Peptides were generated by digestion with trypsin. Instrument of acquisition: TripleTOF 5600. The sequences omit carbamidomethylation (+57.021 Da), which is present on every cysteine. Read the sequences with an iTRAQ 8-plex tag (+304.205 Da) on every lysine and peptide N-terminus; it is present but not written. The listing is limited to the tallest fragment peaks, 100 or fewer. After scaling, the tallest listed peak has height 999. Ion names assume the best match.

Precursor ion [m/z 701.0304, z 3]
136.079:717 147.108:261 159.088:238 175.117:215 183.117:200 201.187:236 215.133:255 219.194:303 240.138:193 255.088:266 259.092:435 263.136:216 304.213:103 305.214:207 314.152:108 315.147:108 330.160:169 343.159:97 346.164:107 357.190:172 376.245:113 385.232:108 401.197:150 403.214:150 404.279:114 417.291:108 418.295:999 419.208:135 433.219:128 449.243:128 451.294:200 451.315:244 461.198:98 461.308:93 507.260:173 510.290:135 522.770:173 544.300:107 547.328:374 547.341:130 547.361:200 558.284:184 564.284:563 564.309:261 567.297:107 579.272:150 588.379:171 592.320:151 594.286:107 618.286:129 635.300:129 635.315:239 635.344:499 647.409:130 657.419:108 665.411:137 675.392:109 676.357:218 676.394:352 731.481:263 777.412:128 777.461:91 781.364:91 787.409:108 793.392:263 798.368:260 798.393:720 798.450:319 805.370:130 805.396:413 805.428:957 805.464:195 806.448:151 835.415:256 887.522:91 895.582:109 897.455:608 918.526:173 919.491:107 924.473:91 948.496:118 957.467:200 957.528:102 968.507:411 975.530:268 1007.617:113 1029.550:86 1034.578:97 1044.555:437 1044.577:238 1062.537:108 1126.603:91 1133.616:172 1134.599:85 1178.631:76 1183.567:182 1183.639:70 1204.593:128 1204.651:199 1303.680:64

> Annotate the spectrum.
b1 = 418.30, b4 = 805.43, y7 = 798.39, y8 = 897.46, y5 = 564.28, b7-H2O = 1044.56, y9 = 968.51, b3 = 676.39, b6 = 975.53, y6 = 635.32, y1 = 175.12, cleaved tag = 305.21, b9 = 1204.65, y12 = 1183.57, y4 = 507.26, b5 = 918.53, b8 = 1133.62, y3-NH3 = 419.21, b2 = 547.34, b4-H2O = 787.41, b6-H2O = 957.53, y7-NH3 = 781.36, b10 = 1303.68

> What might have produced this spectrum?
{"IEEELGSAAVYAGANFR": 0.99}

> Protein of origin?
phosphopyruvate hydratase (Ahy_B06g082926, A0A444YP26), residues 422 to 438.